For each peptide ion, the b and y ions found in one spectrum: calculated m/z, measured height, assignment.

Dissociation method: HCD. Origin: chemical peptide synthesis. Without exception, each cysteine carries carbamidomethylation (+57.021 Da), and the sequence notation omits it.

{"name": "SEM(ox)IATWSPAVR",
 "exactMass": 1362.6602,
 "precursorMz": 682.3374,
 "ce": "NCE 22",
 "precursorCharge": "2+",
 "ions": {"816.436": [1000, "y(7)"],"887.473": [922, "y(8)"],"529.309": [796, "y(5)"],"715.389": [707, "y(6)"],"364.117": [626, "b(3)"],"548.238": [528, "b(5)"],"442.277": [460, "y(4)"],"574.300": [435, "y(10)++"],"477.201": [430, "b(4)"],"1000.557": [291, "y(9)"],"649.286": [274, "b(6)"],"835.365": [121, "b(7)"],"175.119": [99, "y(1)"],"922.398": [94, "b(8)"],"217.082": [55, "b(2)"],"1147.593": [44, "y(10)"],"274.187": [27, "y(2)"],"1189.556": [21, "b(11)"],"638.821": [18, "y(11)++"],"345.224": [15, "y(3)"]}}

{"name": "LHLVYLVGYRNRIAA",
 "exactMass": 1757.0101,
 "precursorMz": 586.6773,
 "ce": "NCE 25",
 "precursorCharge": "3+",
 "ions": {"754.441": [1000, "y(13)++"],"251.150": [455, "b(2)"],"697.899": [348, "y(12)++"],"648.365": [133, "y(11)++"],"364.234": [132, "b(3)"],"463.303": [22, "b(4)"],"822.970": [20, "y(14)++"],"566.833": [18, "y(10)++"],"161.092": [9, "y(2)"],"510.291": [8, "y(9)++"],"460.757": [6, "y(8)++"],"739.450": [5, "b(6)"],"626.366": [4, "b(5)"]}}

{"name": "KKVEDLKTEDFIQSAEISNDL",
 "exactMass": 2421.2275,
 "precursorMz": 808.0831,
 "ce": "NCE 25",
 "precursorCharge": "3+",
 "ions": {"931.481": [1000, "b(16)++"],"988.023": [656, "b(17)++"],"787.925": [491, "b(13)++"],"247.129": [333, "y(2)"],"723.896": [324, "b(12)++"],"866.959": [316, "b(15)++"],"1031.539": [241, "b(18)++"],"129.102": [222, "b(2)++"],"831.441": [215, "b(14)++"],"448.204": [212, "y(4)"],"1088.560": [200, "b(19)++"],"1146.074": [197, "b(20)++"],"667.354": [149, "b(11)++"],"132.102": [109, "y(1)"],"361.172": [104, "y(3)"],"976.458": [94, "y(9)"]}}

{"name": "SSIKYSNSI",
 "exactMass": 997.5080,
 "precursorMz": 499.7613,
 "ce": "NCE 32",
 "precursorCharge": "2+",
 "ions": {"132.102": [1000, "y(1)"],"219.134": [799, "y(2)"],"175.071": [674, "b(2)"],"780.389": [573, "b(7)"],"711.367": [504, "y(6)"],"666.346": [450, "b(6)"],"579.314": [416, "b(5)"],"824.451": [324, "y(7)"],"867.421": [301, "b(8)"],"416.250": [158, "b(4)"],"288.155": [90, "b(3)"],"583.272": [69, "y(5)"],"333.177": [62, "y(3)"],"911.483": [51, "y(8)"],"434.214": [40, "b(8)++"],"390.698": [33, "b(7)++"]}}

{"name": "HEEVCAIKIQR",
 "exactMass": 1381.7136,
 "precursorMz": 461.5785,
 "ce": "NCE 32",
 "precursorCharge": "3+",
 "ions": {"544.357": [1000, "y(4)"],"416.262": [755, "y(3)"],"495.220": [358, "b(4)"],"726.288": [325, "b(6)"],"267.109": [301, "b(2)"],"657.441": [278, "y(5)"],"175.119": [244, "y(1)"],"303.178": [212, "y(2)"],"396.151": [193, "b(3)"],"655.250": [192, "b(5)"],"728.478": [187, "y(6)"],"444.758": [172, "y(7)++"],"623.335": [168, "y(10)++"],"272.682": [159, "y(4)++"],"888.508": [125, "y(7)"],"494.292": [115, "y(8)++"],"328.129": [106, "b(5)++"],"558.813": [102, "y(9)++"],"839.372": [63, "b(7)"],"329.224": [59, "y(5)++"],"364.742": [38, "y(6)++"],"987.577": [31, "y(8)"],"540.779": [20, "b(9)++"],"248.114": [17, "b(4)++"],"363.647": [17, "b(6)++"],"208.634": [11, "y(3)++"],"967.467": [5, "b(8)"],"604.808": [5, "b(10)++"]}}

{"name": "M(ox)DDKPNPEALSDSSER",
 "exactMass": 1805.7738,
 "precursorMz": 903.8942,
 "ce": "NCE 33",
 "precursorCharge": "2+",
 "ions": {"1301.597": [1000, "y(12)"],"1090.501": [483, "y(10)"],"378.097": [296, "b(3)"],"478.226": [272, "y(4)"],"715.350": [212, "y(13)++"],"263.070": [209, "b(2)"],"772.863": [189, "y(14)++"],"864.406": [148, "y(8)"],"680.285": [124, "y(6)"],"1204.544": [108, "y(11)"],"793.369": [107, "y(7)"],"506.192": [104, "b(4)"],"175.119": [82, "y(1)"],"651.302": [80, "y(12)++"],"717.287": [70, "b(6)"],"545.754": [46, "y(10)++"],"593.253": [38, "y(5)"],"830.376": [35, "y(15)++"],"993.448": [32, "y(9)"],"603.244": [31, "b(5)"],"1329.563": [31, "b(12)"],"391.194": [22, "y(3)"],"1127.504": [21, "b(10)"],"943.383": [17, "b(8)"],"1014.420": [15, "b(9)"],"304.162": [15, "y(2)"],"1429.692": [12, "y(13)"],"1632.669": [10, "b(15)"]}}

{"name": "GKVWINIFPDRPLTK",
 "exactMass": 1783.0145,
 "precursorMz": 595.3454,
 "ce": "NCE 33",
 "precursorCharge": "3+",
 "ions": {"826.478": [1000, "y(7)"],"186.124": [608, "b(2)"],"973.547": [334, "y(8)"],"285.192": [279, "b(3)"],"698.398": [229, "b(6)"],"413.743": [198, "y(7)++"],"1200.674": [169, "y(10)"],"811.482": [165, "b(7)"],"750.422": [140, "y(12)++"],"487.277": [127, "y(8)++"],"147.113": [122, "y(1)"],"657.382": [121, "y(11)++"],"600.840": [108, "y(10)++"],"614.398": [98, "y(5)"],"799.956": [98, "y(13)++"],"584.355": [81, "b(5)"],"471.271": [78, "b(4)"],"1086.631": [75, "y(9)"],"248.160": [61, "y(2)"],"349.703": [51, "b(6)++"],"458.297": [50, "y(4)"],"729.425": [50, "y(6)"],"1313.758": [49, "y(11)"],"543.819": [25, "y(9)++"],"307.703": [23, "y(5)++"],"958.551": [19, "b(8)"],"406.245": [14, "b(7)++"],"528.305": [13, "b(9)++"],"663.870": [7, "b(11)++"],"819.462": [5, "b(14)++"],"292.681": [4, "b(5)++"],"361.245": [4, "y(3)"]}}

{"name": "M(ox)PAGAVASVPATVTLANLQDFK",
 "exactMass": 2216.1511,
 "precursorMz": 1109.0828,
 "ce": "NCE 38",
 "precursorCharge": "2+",
 "ions": {"444.191": [1000, "b(5)"],"245.095": [929, "b(2)"],"316.133": [706, "b(3)"],"1417.769": [580, "y(13)"],"764.394": [564, "y(6)"],"543.260": [536, "b(6)"],"294.181": [530, "y(2)"],"373.154": [502, "b(4)"],"835.431": [479, "y(7)"],"650.351": [470, "y(5)"],"1049.563": [323, "y(9)"],"537.267": [309, "y(4)"],"409.208": [271, "y(3)"],"614.297": [260, "b(7)"],"948.515": [216, "y(8)"],"147.113": [186, "y(1)"],"701.329": [131, "b(8)"],"800.397": [111, "b(9)"],"1603.869": [87, "y(15)"],"1249.679": [80, "y(11)"],"1148.631": [71, "y(10)"],"1674.906": [65, "y(16)"],"1516.837": [61, "y(14)"]}}

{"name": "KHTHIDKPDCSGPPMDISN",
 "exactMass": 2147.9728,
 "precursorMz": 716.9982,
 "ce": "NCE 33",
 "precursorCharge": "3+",
 "ions": {"133.061": [1000, "y(1)"],"220.093": [879, "y(2)"],"908.909": [858, "b(16)++"],"688.822": [460, "b(12)++"],"737.349": [348, "b(13)++"],"732.379": [214, "b(6)"],"266.161": [191, "b(2)"],"851.395": [126, "b(15)++"],"965.451": [121, "b(17)++"],"617.352": [104, "b(5)"],"773.350": [88, "y(7)"],"367.209": [76, "b(3)"],"504.268": [65, "b(4)"]}}

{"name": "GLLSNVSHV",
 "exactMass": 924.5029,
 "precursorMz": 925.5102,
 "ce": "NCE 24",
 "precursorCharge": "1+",
 "ions": {"808.431": [1000, "b(8)"],"342.177": [728, "y(3)"],"255.145": [462, "y(2)"],"642.321": [354, "y(6)"],"584.340": [296, "b(6)"],"671.372": [246, "b(7)"],"755.405": [222, "y(7)"],"441.246": [202, "y(4)"],"555.289": [188, "y(5)"],"485.272": [34, "b(5)"],"284.197": [24, "b(3)"],"371.229": [20, "b(4)"]}}